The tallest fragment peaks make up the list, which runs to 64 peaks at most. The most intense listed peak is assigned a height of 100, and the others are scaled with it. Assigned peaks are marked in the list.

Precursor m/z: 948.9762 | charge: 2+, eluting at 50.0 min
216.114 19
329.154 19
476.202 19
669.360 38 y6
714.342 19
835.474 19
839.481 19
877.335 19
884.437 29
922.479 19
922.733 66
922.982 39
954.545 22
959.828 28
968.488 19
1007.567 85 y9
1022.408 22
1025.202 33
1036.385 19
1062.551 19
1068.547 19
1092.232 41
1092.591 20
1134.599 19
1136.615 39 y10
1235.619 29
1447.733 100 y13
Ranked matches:
1. SQSFPDVEPQLPQAPTR - fairly high, 90%
PTMs: none | Precursor mass error: +0.1 ppm | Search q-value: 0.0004 | Protein match: Tensin-1 (Tns1, E9Q0S6)

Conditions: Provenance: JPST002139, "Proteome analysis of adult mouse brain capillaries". Derived from Mus musculus. Sample details: time: adult. The digesting enzyme was trypsin. The mass spectrometer was TripleTOF 5600.